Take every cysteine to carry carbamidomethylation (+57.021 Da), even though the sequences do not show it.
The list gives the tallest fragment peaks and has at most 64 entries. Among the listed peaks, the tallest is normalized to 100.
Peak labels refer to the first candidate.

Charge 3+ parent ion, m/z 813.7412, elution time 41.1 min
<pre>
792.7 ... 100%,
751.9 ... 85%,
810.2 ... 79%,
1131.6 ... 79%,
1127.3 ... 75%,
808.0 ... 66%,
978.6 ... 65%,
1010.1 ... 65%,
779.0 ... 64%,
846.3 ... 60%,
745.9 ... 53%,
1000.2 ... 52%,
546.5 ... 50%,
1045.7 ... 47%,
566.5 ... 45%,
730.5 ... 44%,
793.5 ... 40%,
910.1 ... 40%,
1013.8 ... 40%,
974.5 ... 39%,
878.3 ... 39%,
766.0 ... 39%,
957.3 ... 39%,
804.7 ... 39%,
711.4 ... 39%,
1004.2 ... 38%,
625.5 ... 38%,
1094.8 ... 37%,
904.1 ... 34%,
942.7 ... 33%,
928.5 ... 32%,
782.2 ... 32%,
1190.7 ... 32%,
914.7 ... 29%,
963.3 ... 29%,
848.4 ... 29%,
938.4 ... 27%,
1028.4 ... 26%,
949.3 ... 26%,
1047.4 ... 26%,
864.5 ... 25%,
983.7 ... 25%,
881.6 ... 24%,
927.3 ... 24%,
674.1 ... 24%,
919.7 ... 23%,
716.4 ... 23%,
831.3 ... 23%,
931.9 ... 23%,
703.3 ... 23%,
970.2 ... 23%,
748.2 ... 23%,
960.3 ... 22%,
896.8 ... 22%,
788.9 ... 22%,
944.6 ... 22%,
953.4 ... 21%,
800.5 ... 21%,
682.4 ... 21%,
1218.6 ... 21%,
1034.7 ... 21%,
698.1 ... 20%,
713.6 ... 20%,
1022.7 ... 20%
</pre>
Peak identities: y5 = 711.4, y6 = 848.4, y7 = 1034.7, y8 = 1131.6, y14^2 = 846.3, y15^2 = 910.1, y16^2 = 974.5, y17^2 = 1010.1, y18^2 = 1045.7, y19^2 = 1127.3, y19^3 = 751.9, b14^2 = 703.3, y6-NH3 = 831.3, p-H2O^3 = 808.0
Best hit: SVYAAEKIM[Oxidation]GGGKPWHKTCFR 99%
PTMs: oxidation on M9
Calculated monoisotopic mass: 2438.1987 Da
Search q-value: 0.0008
Source protein: Cysteine and glycine-rich protein 3 (CSRP3, A0A6J0SQ70)
Taxon: Pogona vitticeps
Precursor neutral mass: 2438.202 Da

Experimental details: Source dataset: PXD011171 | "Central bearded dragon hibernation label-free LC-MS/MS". Sample source (organism): Pogona vitticeps. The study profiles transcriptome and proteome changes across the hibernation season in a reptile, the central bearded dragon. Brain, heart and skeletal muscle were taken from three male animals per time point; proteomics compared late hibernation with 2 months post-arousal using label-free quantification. Cleavage enzyme: trypsin. Instrument used: Orbitrap Fusion Lumos. Fragment tolerance: 0.5 m/z.